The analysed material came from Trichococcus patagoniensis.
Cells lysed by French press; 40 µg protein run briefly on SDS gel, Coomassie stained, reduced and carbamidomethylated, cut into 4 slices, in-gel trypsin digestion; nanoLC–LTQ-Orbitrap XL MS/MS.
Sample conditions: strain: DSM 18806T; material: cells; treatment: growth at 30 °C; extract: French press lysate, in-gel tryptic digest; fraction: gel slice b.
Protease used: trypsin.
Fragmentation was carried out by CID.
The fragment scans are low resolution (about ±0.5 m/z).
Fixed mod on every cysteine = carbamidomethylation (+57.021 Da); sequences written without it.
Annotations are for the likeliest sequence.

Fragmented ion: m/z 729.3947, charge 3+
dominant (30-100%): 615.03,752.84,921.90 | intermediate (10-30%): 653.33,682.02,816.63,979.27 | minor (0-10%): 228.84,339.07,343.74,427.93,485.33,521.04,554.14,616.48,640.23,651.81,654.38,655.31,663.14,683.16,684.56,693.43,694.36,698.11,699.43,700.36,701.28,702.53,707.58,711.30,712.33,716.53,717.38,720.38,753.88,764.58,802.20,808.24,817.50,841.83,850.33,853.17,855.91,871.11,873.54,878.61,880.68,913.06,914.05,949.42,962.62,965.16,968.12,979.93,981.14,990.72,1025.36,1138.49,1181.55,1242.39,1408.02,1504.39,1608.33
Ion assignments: [(640.23, "y6"), (1138.49, "y11"), (752.84, "y15 2+"), (816.63, "y16 2+ +Q"), (921.90, "y18 2+ +PL"), (615.03, "y18 3+"), (979.27, "y19 2+ +D"), (653.33, "y19 3+"), (554.14, "b5"), (682.02, "b6 +Q"), (850.33, "b8 +PA"), (949.42, "b9 +V"), (717.38, "b14 2+"), (485.33, "y5-H2O"), (683.16, "b6 isotope")]
Candidates: {"DLDPLQPAVVNIGTLHAGEAR": "99%"}
Formula: C95H156N28O31
Calculated monoisotopic mass: 2185.1491 Da
Precursor error: +6.0 ppm
Intensity explained: 67%
Bonds covered: 9 of 20
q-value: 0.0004
Source protein: Hippurate hydrolase (C8U37_1306, A0A2T5I8V3)
Protein positions: 221-241